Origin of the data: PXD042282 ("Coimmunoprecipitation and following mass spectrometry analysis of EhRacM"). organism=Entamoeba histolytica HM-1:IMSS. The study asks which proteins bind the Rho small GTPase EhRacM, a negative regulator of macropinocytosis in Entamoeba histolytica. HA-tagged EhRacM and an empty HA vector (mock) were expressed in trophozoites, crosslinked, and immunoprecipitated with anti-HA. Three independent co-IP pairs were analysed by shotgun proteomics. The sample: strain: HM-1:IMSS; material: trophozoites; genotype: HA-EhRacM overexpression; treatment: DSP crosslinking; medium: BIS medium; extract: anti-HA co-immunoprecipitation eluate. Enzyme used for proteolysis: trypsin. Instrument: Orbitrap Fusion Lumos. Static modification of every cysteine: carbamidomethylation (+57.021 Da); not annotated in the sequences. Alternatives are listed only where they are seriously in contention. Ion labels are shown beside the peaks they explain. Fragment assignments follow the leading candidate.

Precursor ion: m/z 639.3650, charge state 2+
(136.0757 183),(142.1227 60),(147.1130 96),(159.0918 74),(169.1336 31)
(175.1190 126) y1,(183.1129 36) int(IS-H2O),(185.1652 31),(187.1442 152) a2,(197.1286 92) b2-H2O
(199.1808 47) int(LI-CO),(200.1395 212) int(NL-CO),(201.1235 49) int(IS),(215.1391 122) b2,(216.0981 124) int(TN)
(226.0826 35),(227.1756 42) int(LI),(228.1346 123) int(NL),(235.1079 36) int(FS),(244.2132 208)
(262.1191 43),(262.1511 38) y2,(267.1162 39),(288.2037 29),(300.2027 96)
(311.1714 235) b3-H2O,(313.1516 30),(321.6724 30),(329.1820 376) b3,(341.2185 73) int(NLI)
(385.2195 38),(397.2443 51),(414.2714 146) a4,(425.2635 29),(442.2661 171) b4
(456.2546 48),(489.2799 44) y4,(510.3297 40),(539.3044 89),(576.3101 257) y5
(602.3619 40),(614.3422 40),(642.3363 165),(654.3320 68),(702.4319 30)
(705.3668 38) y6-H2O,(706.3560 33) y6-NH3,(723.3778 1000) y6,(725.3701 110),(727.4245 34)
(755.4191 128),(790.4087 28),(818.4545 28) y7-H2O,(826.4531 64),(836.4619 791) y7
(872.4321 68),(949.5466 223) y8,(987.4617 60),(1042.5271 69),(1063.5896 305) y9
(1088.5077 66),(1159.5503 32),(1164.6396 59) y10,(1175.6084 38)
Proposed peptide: LTNLIFSNISR
Certainty: almost certain, 99%
Alternatives: -
Modifications: none; Calculated mass: 1276.7139 Da; Error: +1.2 ppm; Protein: VPS9 domain-containing protein (EHI_163600, C4M3U1); Species: Entamoeba histolytica; Measured neutral mass: 1276.715 Da; Order not shown by the fragments: N8-I9